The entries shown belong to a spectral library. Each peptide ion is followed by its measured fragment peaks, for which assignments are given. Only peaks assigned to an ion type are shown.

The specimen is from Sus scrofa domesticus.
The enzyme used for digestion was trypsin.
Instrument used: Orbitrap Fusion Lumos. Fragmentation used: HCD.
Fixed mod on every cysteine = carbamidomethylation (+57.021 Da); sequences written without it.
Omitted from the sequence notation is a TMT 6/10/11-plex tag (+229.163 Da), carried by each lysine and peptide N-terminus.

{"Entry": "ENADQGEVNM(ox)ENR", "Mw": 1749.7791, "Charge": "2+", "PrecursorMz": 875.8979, "mz_array": [175.118,230.170,272.135,289.161,331.217,359.212,400.193,418.203,473.256,516.296,544.293,615.283,642.293,659.319,714.350,759.385,787.375,843.896,900.413,945.446,973.441,1028.473,1072.505,1143.498,1186.550,1214.538,1328.575], "intensity_array": [18.0,36.6,19.8,26.0,20.6,23.6,7.2,8.2,20.4,9.4,20.9,8.4,7.6,80.4,17.2,9.9,15.8,100.0,7.2,16.2,52.1,42.0,13.5,10.3,11.9,9.7,14.8], "label": ["y1","cleaved tag","y2-NH3","y2","a1","b1","y3-H2O","y3","b2","a3","b3","y5-CH4SO","b4-NH3","b4","y6-CH4SO","a5","b5","precursor-CH4SO++","y8-CH4SO","a7","b7","y9-CH4SO","b8","y10-CH4SO","b9","y11-CH4SO","y12-CH4SO"]}
Conf.: 99%

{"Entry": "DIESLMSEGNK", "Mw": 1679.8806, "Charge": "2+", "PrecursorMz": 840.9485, "mz_array": [230.170,345.197,376.276,430.286,458.281,547.340,587.323,674.355,763.414,787.439,1076.553], "intensity_array": [100.0,16.1,18.0,4.3,4.1,4.2,6.7,9.1,3.2,5.6,4.7], "label": ["cleaved tag","b1","y1","a2","b2","y3","b3","b4","y5","b5","y8-H2O"]}
Conf.: 98%

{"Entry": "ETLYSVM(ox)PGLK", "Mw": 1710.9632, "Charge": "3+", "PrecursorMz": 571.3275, "mz_array": [136.075,155.081,230.170,322.220,331.218,359.212,376.275,432.265,460.260,489.359,545.349,546.381,549.995,555.333,573.344,643.433,708.411,726.470,736.407,795.444,805.428,823.439,894.512,904.496,922.507], "intensity_array": [19.9,7.1,44.7,8.8,6.1,16.6,58.1,5.6,39.3,24.0,14.4,44.3,6.2,6.7,76.9,100.0,14.1,7.3,56.2,12.7,75.4,66.7,6.7,11.5,8.1], "label": ["Y immonium","internal-PG","cleaved tag","y4++","a1","b1","y1","a2","b2","y2","a3","y3","precursor-CH4SO+++","b3-H2O","b3","y4","a4","y5-CH4SO","b4","a5","b5-H2O","b5","a6","b6-H2O","b6"]}
Conf.: 99%

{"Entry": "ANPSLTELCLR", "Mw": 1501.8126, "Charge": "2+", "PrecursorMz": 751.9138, "mz_array": [133.043,158.092,175.119,230.170,273.212,288.203,301.207,387.255,415.250,431.208,561.317,581.323,599.335,712.418,813.465,942.508,1088.573], "intensity_array": [4.5,6.5,30.8,100.0,20.8,4.8,27.2,9.9,24.9,7.2,15.2,5.6,11.3,9.2,5.3,10.2,8.6], "label": ["C(cam) immonium","y1-NH3","y1","cleaved tag","a1","y2","b1","a2","b2","y3-NH3","y4","b4-H2O","b4","b5","b6","b7","y9"]}
Conf.: 99%